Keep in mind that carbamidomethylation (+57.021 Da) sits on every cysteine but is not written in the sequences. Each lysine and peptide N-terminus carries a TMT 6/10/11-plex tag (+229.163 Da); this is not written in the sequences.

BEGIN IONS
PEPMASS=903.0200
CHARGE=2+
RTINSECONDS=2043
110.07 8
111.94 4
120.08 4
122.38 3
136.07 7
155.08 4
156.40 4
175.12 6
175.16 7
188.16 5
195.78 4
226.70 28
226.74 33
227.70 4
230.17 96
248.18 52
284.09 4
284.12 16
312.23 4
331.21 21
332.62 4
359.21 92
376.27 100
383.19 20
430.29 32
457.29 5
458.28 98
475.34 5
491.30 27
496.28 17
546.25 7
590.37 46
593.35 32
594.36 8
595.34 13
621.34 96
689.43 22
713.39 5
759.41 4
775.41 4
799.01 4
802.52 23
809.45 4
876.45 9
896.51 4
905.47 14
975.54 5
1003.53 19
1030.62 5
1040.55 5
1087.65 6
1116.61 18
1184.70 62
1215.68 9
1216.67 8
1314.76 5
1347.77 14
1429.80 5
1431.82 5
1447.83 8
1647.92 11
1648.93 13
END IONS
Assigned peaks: 136.07: imm. Y, 155.08: int(PG), 230.17: tag ion, 284.12: int(PGE), 312.23: int(VLV), 331.21: a1, 359.21: b1, 376.27: y1, 383.19: int(PGEV), 430.29: a2, 458.28: b2, 491.30: y2, 496.28: int(PGEVL), 590.37: y3, 593.35: a3, 594.36: a3 13C, 595.34: int(PGEVLV), 621.34: b3, 689.43: y4, 775.41: b5, 802.52: y5, 975.54: a7, 1003.53: b7, 1030.62: y7, 1087.65: y8, 1116.61: b8, 1184.70: y9, 1215.68: b9, 1216.67: b9 13C, 1314.76: b10, 1347.77: y10
Top hit: EVYPGEVLVVDK
Match confidence: very high, 99%
PTMs: only the fixed ones
Elemental formula: C78[13C]8H139N15[15N]2O24
Monoisotopic mass: 1804.0388 Da
Error: -7.4 ppm
Cleavages seen: 10 of 11
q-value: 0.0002
Residues the ladder does not order: E6-V7

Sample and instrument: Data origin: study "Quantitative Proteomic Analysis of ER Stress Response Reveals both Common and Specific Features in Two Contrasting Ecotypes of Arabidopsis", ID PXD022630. Biological source: Arabidopsis thaliana. Recorded for this sample: material: whole seedlings. The protease here was trypsin. The instrument in this experiment was Q Exactive; ions were fragmented by HCD.